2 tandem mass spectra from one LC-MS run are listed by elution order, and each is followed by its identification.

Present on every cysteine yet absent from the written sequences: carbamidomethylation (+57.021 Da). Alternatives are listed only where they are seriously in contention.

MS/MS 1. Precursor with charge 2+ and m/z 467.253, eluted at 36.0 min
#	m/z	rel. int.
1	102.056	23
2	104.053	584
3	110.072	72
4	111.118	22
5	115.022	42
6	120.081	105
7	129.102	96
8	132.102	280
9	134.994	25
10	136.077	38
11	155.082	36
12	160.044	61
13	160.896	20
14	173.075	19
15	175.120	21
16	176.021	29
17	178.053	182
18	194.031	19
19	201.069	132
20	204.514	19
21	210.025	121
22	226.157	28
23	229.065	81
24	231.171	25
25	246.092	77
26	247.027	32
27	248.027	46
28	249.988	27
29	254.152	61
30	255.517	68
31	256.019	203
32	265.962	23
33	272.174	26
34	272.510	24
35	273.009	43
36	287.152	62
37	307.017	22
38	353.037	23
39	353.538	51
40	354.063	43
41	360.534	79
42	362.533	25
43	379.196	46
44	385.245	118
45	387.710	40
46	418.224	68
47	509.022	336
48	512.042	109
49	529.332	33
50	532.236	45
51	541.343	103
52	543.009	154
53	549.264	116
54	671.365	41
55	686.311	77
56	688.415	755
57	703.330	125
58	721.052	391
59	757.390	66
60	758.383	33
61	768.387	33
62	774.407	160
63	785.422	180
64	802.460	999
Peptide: MNFRPGVL
Certainty: very likely, 95%
Modifications: none | Intensity explained: 53% | Protein's organism: Homo sapiens
Ions assigned:
104.053	imm(M)
120.081	imm(F)
132.102	y1
155.082	int PG
229.065	b2-NH3
231.171	y2
246.092	b2
254.152	int PGV
385.245	y4
532.236	b4-NH3
541.343	y5
549.264	b4
686.311	b6-NH3
688.415	y6
703.330	b6
785.422	y7-NH3
802.460	y7

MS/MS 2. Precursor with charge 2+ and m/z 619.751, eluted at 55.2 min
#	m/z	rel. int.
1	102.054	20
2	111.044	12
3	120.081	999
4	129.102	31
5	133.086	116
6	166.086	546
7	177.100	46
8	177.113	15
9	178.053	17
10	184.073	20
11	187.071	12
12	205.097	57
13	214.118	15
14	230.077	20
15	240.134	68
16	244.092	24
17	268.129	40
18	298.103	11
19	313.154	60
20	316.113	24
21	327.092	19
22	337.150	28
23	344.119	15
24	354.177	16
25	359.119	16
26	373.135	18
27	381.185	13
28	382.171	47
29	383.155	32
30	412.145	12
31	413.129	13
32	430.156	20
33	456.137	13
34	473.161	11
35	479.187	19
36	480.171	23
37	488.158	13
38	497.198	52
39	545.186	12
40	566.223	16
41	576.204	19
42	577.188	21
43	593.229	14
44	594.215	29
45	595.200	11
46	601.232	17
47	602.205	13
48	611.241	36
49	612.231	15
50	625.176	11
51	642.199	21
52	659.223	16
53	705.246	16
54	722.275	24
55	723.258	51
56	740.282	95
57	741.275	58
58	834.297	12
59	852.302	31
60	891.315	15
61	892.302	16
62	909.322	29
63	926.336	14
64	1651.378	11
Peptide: [Gln->pyro-Glu]-QGVNDNEEGFF
Certainty: near certain, 99%
Modifications: cyclisation to pyroglutamate on the N-terminus | Intensity explained: 78% | Protein's organism: Homo sapiens
Ions assigned:
102.054	imm(E)
120.081	imm(F)
166.086	y1
187.071	int EG
205.097	int GF
214.118	int VN
230.077	int ND
240.134	a3
244.092	int NE
268.129	b3
298.103	int EEG-H2O
313.154	y2
316.113	int EEG
344.119	int NDN
354.177	a4
359.119	int DNE
373.135	int NEE
382.171	b4
430.156	int NEEG
473.161	int NDNE
479.187	b5-H2O
480.171	b5-NH3
488.158	int DNEE
497.198	b5
593.229	b6-H2O
594.215	b6-NH3
611.241	b6
722.275	b7-H2O
723.258	b7-NH3
740.282	b7
852.302	b8-NH3
909.322	b9-NH3

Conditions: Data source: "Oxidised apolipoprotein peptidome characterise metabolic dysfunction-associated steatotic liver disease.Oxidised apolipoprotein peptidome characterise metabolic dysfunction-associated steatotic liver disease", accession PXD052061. Source species: Homo sapiens. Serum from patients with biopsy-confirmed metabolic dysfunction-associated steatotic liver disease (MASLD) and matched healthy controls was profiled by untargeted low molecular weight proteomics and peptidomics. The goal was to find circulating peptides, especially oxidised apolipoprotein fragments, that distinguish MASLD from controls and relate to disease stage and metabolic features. The sample: material: serum. Digestion: none; peptides measured without protease treatment. Spectra were acquired on Q Exactive.